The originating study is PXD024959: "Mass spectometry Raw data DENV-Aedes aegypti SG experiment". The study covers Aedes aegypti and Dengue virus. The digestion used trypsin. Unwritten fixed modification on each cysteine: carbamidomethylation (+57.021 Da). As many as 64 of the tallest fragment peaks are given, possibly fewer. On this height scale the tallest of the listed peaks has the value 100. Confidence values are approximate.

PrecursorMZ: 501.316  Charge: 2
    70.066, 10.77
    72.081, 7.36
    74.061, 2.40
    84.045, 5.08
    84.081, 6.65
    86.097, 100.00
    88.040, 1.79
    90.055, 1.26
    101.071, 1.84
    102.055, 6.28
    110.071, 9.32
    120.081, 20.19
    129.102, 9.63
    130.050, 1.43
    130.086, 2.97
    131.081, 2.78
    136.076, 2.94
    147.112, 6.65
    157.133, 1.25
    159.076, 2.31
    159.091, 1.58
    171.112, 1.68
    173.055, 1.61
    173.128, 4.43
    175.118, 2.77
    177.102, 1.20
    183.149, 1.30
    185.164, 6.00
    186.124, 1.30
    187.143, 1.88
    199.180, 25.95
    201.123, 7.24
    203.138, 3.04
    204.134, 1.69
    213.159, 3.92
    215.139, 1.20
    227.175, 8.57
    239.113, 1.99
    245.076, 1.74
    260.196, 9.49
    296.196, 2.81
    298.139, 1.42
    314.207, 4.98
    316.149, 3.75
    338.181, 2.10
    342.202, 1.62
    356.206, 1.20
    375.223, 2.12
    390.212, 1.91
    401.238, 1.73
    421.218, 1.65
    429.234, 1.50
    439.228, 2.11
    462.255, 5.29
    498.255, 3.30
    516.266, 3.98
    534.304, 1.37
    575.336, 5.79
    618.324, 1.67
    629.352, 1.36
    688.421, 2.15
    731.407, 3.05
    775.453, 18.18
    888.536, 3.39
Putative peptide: ILSLLSDIK (confident, 99%)
Modified residues: none; Elemental formula: C46H84N10O14; Calculated mass: 1000.6168 Da; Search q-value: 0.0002; Precursor neutral mass: 1000.617 Da
Matched peaks:
84.081  imm K-NH3
86.097  imm L/I
88.040  imm D
129.102  y1-H2O
130.086  y1-NH3
147.112  y1
173.128  internal LS-CO
199.180  a2
201.123  internal LS
227.175  b2
260.196  y2
296.196  b3-H2O
298.139  internal LSD-H2O
314.207  b3
316.149  internal LSD
375.223  y3
401.238  internal SLLS
429.234  internal LLSD
462.255  y4
575.336  y5
688.421  y6
775.453  y7
888.536  y8